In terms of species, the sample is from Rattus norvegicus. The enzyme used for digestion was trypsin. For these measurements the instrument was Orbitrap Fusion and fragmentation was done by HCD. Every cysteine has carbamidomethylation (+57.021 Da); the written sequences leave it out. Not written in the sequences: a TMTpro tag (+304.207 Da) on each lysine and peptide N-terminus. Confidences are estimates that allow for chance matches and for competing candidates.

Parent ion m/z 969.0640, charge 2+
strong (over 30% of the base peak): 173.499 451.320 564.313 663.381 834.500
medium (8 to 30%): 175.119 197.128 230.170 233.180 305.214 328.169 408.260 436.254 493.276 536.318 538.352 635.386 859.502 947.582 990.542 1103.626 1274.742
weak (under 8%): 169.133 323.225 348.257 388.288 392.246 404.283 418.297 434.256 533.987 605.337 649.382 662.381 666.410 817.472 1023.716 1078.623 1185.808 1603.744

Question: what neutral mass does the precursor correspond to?
By the relation M = (m/z − 1.00728) × 2, M is 1936.113 Da.

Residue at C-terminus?
K = lysine.

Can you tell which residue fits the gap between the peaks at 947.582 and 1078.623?
For a gap of 131.041, the match is methionine (M), with residue mass 131.040.

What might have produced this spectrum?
{"MGAVPVMIPAQSK": "firm, 99%"}

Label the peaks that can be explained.
169.133 is int. VP-CO, 197.128 is int. VP, 305.214 is whole tag, 328.169 is int. PVM, 408.260 is a(1), 436.254 is b(1), 451.320 is y(1), 493.276 is b(2), 536.318 is a(3), 538.352 is y(2), 564.313 is b(3), 635.386 is a(4), 649.382 is y(3)-NH3, 663.381 is b(4), 666.410 is y(3), 817.472 is y(5)-NH3, 834.500 is y(5), 859.502 is b(6), 947.582 is y(6), 990.542 is b(7), 1078.623 is y(7), 1103.626 is b(8), 1274.742 is y(9)

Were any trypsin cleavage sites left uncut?
There are none.

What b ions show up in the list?
b1, b2, b3, b4, b6, b7 and b8.